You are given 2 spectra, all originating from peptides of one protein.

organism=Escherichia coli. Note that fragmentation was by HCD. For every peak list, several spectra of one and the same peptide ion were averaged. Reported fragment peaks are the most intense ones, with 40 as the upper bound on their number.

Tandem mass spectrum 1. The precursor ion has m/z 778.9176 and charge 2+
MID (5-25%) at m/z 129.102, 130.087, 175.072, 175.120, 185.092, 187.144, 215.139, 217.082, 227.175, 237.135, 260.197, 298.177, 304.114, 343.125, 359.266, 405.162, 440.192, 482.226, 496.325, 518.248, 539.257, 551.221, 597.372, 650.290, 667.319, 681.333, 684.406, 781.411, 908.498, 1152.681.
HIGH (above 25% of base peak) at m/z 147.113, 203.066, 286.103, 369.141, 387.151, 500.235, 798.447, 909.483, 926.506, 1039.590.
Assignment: SDTTILQNSTHVIK
ID confidence: 99%
Other candidates: none in contention
Interpreted peaks: {"b4-H2O": 387.15, "y9": 1039.59, "b2": 203.07, "y8": 926.51, "y7": 798.45, "b5-H2O": 500.24, "y1": 147.11, "b3-H2O": 286.10, "y8-NH3": 909.48, "b3": 304.11, "b4": 405.16, "y4": 496.33, "y1-NH3": 130.09, "y1-H2O": 129.10, "y10": 1152.68, "internal-DT": 217.08, "internal-TI-CO": 187.14, "y2": 260.20, "y6": 684.41, "internal-IL": 227.18, "a2": 175.07, "b5": 518.25, "internal-HV": 237.14, "y8-H2O": 908.50, "internal-NSTH": 440.19, "y5": 597.37, "y3": 359.27, "internal-TI": 215.14}

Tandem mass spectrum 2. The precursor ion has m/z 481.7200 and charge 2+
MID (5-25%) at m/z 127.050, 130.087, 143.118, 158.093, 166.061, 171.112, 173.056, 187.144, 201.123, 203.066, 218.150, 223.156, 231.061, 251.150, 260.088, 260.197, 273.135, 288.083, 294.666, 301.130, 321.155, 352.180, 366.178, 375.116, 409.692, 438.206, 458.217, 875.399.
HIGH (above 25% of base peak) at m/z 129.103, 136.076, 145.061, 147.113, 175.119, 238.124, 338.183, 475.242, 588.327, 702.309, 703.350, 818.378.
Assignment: SGN(deam)DLHYR
ID confidence: 99%
Other candidates: none in contention
Interpreted peaks: {"y1": 175.12, "Imm-Y": 136.08, "y3": 475.24, "y2": 338.18, "y4": 588.33, "b2": 145.06, "y5": 703.35, "y6": 818.38, "b3": 260.09, "internal-LH": 251.15, "y7": 875.40, "internal-HY": 301.13, "b4": 375.12, "y1-NH3": 158.09, "y4++": 294.67, "internal-GN(deam)D": 288.08, "y7++": 438.21, "y5++": 352.18, "y3-NH3": 458.22, "y6++": 409.69, "internal-LH-CO": 223.16, "internal-HY-CO": 273.14, "b2-H2O": 127.05, "internal-N(deam)D": 231.06, "internal-N(deam)D-CO": 203.07, "y2-NH3": 321.16, "internal-GN(deam)": 173.06, "internal-DLH": 366.18}

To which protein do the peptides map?
2-methylcitrate synthase (prpC, P31660).

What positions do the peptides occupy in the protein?
SDTTILQNSTHVIK (2-15), SGNDLHYR (38-45).

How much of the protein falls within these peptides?
Residues covered: 22; residues in the protein: 389; coverage: 6%.